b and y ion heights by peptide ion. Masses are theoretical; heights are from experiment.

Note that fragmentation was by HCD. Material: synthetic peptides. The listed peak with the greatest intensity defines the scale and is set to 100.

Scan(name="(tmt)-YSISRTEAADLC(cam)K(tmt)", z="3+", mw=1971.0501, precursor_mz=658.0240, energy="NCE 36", data={268.657: (4, "y2++"), 376.276: (54, "y1"), 393.234: (19, "b1"), 418.745: (15, "b5++"), 480.266: (15, "b2"), 533.790: (19, "b7++"), 536.306: (46, "y2"), 569.309: (4, "b8++"), 593.350: (23, "b3"), 604.827: (8, "b9++"), 649.390: (85, "y3"), 662.341: (100, "b10++"), 680.382: (12, "b4"), 718.883: (4, "b11++"), 764.417: (19, "y4"), 790.419: (8, "y12++"), 835.455: (12, "y5"), 906.492: (12, "y6"), 1137.610: (4, "b8")})

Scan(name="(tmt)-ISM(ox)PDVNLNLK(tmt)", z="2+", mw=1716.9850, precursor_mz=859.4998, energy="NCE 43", data={343.254: (89, "b1"), 376.276: (83, "y1"), 430.286: (100, "b2"), 489.360: (37, "y2"), 577.322: (7, "b3"), 603.403: (29, "y3"), 716.487: (13, "y4"), 789.401: (4, "b5"), 830.530: (12, "y5"), 929.598: (8, "y6"), 1044.625: (2, "y7"), 1141.678: (5, "y8")})

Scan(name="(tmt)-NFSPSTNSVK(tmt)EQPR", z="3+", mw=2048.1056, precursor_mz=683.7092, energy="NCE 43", data={175.119: (35, "y1"), 272.172: (44, "y2"), 344.213: (100, "b1"), 400.230: (31, "y3"), 443.769: (2, "y5++"), 491.282: (48, "b2"), 493.303: (3, "y6++"), 529.273: (9, "y4"), 536.819: (9, "y7++"), 578.314: (57, "b3"), 593.841: (2, "y8++"), 644.365: (3, "y9++"), 687.881: (1, "y10++"), 736.407: (10, "y11++"), 760.927: (3, "b10++"), 762.398: (10, "b5"), 779.923: (5, "y12++"), 825.449: (3, "b11++"), 853.457: (2, "y13++"), 863.446: (5, "b6"), 886.531: (4, "y5"), 889.478: (1, "b12++"), 938.004: (2, "b13++"), 977.489: (4, "b7"), 985.599: (2, "y6"), 1064.521: (3, "b8"), 1072.631: (5, "y7"), 1163.589: (2, "b9"), 1186.674: (3, "y8"), 1287.722: (1, "y9"), 1374.754: (2, "y10"), 1471.807: (2, "y11")})

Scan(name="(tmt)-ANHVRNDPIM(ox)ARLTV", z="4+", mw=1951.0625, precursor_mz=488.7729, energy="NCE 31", data={110.071: (2, "immonium H"), 118.086: (3, "y1"), 219.134: (2, "y2"), 276.658: (4, "b3++"), 326.192: (1, "b4++"), 346.188: (100, "b7+++"), 378.539: (14, "b8+++"), 404.243: (1, "b5++"), 415.250: (3, "b2"), 416.233: (1, "b9+++"), 458.768: (1, "y8++"), 461.264: (3, "b6++"), 518.778: (73, "b7++"), 540.958: (8, "b12+++"), 552.309: (2, "b3"), 559.356: (18, "y5"), 567.304: (62, "b8++"), 578.653: (3, "b13+++"), 612.335: (12, "b14+++"), 623.846: (13, "b9++"), 651.353: (1, "y11++"), 697.364: (1, "b10++"), 700.888: (1, "y12++"), 706.392: (44, "y6"), 819.476: (2, "y7"), 916.528: (4, "y8")})

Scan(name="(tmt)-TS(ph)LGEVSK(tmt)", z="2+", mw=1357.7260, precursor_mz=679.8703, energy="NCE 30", data={331.218: (58, "b1"), 376.276: (65, "y1"), 463.308: (67, "y2"), 498.216: (42, "b2"), 562.376: (67, "y3"), 611.300: (16, "b3"), 668.322: (16, "b4"), 691.419: (26, "y4"), 748.440: (100, "y5"), 797.364: (26, "b5"), 861.524: (85, "y6"), 896.433: (16, "b6")})

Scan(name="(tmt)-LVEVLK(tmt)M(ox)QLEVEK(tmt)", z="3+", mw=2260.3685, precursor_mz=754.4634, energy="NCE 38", data={343.254: (100, "b1"), 376.276: (88, "y1"), 442.323: (50, "b2"), 505.318: (50, "y2"), 570.891: (75, "b6++"), 571.365: (88, "b3"), 604.387: (62, "y3"), 644.409: (12, "b7++"), 670.434: (50, "b4"), 708.438: (38, "b8++"), 764.980: (38, "b9++"), 783.518: (50, "b5"), 829.502: (12, "b10++"), 846.513: (50, "y5"), 879.036: (38, "b11++"), 910.534: (12, "y11++"), 974.572: (25, "y6")})

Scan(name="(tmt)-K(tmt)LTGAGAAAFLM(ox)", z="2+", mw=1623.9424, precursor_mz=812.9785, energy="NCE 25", data={166.053: (14, "y1"), 279.137: (27, "y2"), 426.206: (13, "y3"), 493.824: (2, "b6++"), 497.243: (6, "y4"), 529.342: (7, "b7++"), 564.861: (17, "b8++"), 568.280: (2, "y5"), 587.428: (3, "b1"), 600.379: (60, "b9++"), 673.913: (100, "b10++"), 700.512: (2, "b2"), 730.456: (86, "b11++"), 801.560: (2, "b3"), 929.618: (3, "b5"), 986.640: (1, "b6"), 1057.677: (6, "b7"), 1128.714: (8, "b8"), 1199.751: (16, "b9"), 1346.820: (11, "b10"), 1459.904: (3, "b11")})

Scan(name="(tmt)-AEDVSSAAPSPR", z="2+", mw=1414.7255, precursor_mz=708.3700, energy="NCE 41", data={175.119: (18, "y1"), 272.172: (28, "y2"), 301.207: (28, "b1"), 359.204: (3, "y3"), 430.250: (23, "b2"), 456.257: (27, "y4"), 527.294: (13, "y5"), 545.277: (100, "b3"), 598.331: (10, "y6"), 644.345: (24, "b4"), 685.363: (11, "y7"), 731.377: (18, "b5"), 772.395: (20, "y8"), 818.409: (33, "b6"), 871.463: (73, "y9"), 889.446: (39, "b7"), 960.484: (36, "b8"), 986.490: (15, "y10"), 1057.536: (1, "b9"), 1115.533: (12, "y11"), 1144.568: (3, "b10")})